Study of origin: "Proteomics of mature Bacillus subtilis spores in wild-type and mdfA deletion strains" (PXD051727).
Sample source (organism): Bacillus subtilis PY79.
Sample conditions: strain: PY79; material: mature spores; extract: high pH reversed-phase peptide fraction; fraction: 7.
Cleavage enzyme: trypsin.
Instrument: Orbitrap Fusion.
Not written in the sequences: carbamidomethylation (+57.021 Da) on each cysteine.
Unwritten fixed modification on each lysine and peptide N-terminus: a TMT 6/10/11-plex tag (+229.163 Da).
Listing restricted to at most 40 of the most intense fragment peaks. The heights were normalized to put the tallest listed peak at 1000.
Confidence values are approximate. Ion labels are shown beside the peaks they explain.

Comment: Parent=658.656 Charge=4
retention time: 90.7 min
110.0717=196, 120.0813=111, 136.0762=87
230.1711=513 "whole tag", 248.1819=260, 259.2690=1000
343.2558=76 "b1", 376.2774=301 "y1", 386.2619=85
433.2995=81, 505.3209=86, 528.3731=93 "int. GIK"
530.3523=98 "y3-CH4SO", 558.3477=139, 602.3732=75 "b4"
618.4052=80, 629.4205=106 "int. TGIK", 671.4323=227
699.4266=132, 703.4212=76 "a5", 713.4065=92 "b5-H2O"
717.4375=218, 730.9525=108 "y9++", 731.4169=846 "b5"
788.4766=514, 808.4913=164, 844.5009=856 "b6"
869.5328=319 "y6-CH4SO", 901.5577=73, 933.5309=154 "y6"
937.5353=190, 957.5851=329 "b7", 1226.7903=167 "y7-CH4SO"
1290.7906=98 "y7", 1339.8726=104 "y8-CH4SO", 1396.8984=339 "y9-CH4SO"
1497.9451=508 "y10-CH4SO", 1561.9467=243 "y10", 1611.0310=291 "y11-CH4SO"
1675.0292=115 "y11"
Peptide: LTGTELIITGIKPELAM(+15.99)K
Assignment confidence: firm
Other possibilities: none in contention
Modified residues: oxidation on M17; Molecular formula: C111[13C]12H214N23[15N]3O33S; Explained intensity: 62%; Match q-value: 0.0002; From protein: Blue-light photoreceptor (pfyP, O34627); Position in protein: 217-234; Taxon: Bacillus subtilis; Residues whose order the peaks leave open: T2-T4, G10-I11, P13-M17